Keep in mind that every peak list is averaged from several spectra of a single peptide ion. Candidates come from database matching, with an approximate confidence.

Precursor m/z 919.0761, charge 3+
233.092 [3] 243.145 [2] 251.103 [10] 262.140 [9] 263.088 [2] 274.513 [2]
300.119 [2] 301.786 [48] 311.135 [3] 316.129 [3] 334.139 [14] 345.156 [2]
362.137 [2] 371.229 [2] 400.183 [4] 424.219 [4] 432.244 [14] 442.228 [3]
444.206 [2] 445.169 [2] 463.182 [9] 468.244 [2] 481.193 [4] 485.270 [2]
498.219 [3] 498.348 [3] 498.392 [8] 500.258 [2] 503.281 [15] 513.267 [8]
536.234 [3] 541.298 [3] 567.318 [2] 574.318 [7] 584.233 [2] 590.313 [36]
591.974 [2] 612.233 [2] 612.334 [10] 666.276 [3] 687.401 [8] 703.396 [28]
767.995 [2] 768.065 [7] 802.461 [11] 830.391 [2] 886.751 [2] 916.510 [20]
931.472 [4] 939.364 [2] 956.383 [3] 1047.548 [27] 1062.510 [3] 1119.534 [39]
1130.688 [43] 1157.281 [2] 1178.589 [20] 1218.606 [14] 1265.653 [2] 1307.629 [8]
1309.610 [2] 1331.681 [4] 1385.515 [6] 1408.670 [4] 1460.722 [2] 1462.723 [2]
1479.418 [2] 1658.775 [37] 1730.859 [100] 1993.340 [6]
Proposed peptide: SVADAAS[Phospho]MQRYSTEMMNVISAGLDK (prob. 60%); SVADAASMQRYS[Phospho]TEMMNVISAGLDK (prob. 20%); SVADAASMQRY[Phospho]STEMMNVISAGLDK (prob. 10%); S[Phospho]VADAASMQRYSTEMMNVISAGLDK (prob. 5%)
Localization is not certain.
Peak annotations, assuming the first:
  262.140 y2 +DK
  432.244 y4 +GL
  503.281 y5 +A
  590.313 y6 +S
  703.396 y7 +I
  802.461 y8 +V
  916.510 y9 +N
  1047.548 y10 +M
  1178.589 y11 +M
  1307.629 y12 +E
  1408.670 y13 +T
  1658.775 y15 +YS
  444.206 b5
  485.270 y5-H2O
  345.156 int(MNV)
  362.137 int(TEM)
  371.229 int(VISA)
  481.193 int(YSTE)

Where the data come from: The specimen is from Escherichia coli. Fragment ions were generated by HCD.